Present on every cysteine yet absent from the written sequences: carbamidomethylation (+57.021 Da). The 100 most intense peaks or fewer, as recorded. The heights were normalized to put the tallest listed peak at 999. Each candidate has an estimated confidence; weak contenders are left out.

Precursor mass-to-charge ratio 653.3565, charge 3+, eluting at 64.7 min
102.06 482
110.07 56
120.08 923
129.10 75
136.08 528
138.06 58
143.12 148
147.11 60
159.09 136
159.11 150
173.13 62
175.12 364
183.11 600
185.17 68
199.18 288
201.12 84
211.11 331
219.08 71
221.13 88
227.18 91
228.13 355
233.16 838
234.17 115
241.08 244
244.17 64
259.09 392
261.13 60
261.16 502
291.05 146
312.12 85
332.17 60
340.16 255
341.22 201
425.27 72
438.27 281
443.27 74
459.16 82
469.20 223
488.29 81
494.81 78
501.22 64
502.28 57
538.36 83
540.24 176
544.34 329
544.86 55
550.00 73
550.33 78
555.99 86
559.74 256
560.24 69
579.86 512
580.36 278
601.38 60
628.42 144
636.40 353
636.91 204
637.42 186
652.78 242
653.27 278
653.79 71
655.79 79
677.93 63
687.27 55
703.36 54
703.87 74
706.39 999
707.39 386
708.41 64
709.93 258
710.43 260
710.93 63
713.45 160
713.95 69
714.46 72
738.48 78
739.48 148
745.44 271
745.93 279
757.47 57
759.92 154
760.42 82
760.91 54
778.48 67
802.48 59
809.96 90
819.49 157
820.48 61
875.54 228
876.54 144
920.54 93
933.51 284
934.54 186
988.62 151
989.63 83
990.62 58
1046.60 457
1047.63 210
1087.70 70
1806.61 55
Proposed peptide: (pyro)-QVEEAM(ox)LAVLHTVLLHR (0.99)
Modified residues: cyclisation to pyroglutamate on the N-terminus and oxidation on M6
Chemical formula: C87H144N24O25S
Calculated mass: 1957.0455 Da
Cleavages seen: 14 of 16
Species: Mus musculus
Fragment annotation: [(102.06, "imm. E"), (110.07, "imm. H"), (175.12, "y_1"), (183.11, "a_2"), (211.11, "b_2"), (261.16, "y_4-NH3++"), (332.17, "int. AM(ox)L"), (340.16, "b_3"), (425.27, "y_3"), (438.27, "y_7++"), (469.20, "b_4"), (494.81, "y_8++"), (538.36, "y_4"), (540.24, "b_5"), (544.34, "y_9++"), (579.86, "y_10++"), (580.36, "y_10++ iso1"), (636.40, "y_11++"), (637.42, "y_5"), (677.93, "y_12-CH4SO++"), (687.27, "b_6"), (709.93, "y_12++"), (710.43, "y_12++ iso1"), (738.48, "y_6"), (745.44, "y_13++"), (809.96, "y_14++"), (875.54, "y_7"), (876.54, "y_7 iso1"), (988.62, "y_8"), (989.63, "y_8 iso1"), (990.62, "y_8 iso2"), (1087.70, "y_9")]

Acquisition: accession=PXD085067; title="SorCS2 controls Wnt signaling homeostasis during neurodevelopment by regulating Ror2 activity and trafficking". In terms of species, the sample is from Mus musculus. Sample conditions: extract: Ror2 immunoprecipitation; treatment: vehicle; method: nanoLC-MS/MS, Q Exactive, data-dependent HCD. enzyme=trypsin.